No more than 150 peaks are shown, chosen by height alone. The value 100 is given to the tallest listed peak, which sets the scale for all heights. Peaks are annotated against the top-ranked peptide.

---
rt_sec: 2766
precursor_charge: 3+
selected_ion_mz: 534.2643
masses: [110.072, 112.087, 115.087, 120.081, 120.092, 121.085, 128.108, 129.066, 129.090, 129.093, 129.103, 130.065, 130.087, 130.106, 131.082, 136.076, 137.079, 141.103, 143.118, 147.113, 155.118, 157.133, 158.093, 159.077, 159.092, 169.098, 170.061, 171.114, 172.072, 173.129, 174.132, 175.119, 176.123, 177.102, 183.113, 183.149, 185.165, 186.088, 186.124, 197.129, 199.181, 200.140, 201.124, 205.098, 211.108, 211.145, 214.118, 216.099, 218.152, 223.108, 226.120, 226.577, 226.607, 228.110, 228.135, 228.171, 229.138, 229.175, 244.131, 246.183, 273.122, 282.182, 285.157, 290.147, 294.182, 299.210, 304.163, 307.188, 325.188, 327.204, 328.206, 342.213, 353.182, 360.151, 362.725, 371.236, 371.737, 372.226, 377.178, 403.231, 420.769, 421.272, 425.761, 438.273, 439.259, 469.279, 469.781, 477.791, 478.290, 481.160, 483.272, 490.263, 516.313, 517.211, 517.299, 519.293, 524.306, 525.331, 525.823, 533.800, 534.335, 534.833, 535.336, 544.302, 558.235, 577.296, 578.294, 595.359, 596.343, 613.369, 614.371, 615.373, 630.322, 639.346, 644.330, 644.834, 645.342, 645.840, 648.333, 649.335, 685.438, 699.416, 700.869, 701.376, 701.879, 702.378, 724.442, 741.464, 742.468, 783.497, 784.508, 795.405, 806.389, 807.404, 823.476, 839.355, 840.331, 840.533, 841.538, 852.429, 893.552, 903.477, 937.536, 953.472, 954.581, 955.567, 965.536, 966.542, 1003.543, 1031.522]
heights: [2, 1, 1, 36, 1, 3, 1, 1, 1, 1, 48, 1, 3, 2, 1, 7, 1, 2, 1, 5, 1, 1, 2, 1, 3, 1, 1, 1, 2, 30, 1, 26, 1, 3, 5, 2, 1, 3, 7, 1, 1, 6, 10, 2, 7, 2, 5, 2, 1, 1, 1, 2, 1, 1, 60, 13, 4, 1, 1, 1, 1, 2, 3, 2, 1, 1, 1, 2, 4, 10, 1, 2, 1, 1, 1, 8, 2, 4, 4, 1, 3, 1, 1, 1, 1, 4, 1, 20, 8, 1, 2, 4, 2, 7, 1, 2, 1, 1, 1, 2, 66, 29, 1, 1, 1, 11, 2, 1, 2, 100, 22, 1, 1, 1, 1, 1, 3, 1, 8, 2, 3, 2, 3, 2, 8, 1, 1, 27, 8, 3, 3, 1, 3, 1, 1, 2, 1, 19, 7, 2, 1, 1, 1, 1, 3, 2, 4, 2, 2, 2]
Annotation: 175.119 is y1 +R; 290.147 is y2 +D; 377.178 is y3 +S; 490.263 is y4 +L; 577.296 is y5 +S; 648.333 is y6 +A; 795.405 is y7 +F; 852.429 is y8 +G; 158.093 is b2 2+ +WK; 806.389 is b7; 273.122 is y2-NH3; 360.151 is y3-NH3; 630.322 is y6-H2O; 112.087 is R-NH3 immonium; 120.081 is F immonium; 159.092 is W immonium; 121.085 is F immonium M+1; 176.123 is y1 M+1; 578.294 is y5 M+1; 649.335 is y6 M+1
Shortlist:
#1 WKDATFGFASLSDR (99%)
Molecular formula: C73H105N19O22; Theoretical neutral mass: 1599.7682 Da; Bonds covered: 9 of 13; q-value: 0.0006; Neutral mass: 1599.771 Da; Order not fixed by the main ion series: W1-K2, D3-F6

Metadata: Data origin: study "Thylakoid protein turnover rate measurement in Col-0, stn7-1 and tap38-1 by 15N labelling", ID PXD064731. Sample origin: Arabidopsis thaliana. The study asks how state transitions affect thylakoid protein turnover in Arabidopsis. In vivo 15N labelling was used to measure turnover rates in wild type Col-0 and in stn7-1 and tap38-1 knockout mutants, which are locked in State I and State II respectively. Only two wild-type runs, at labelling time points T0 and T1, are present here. Experimental condition: strain: Col-0; genotype: wild type; treatment: 15N metabolic labelling. Digestion protease: trypsin. Setup: Orbitrap Exploris 240, HCD.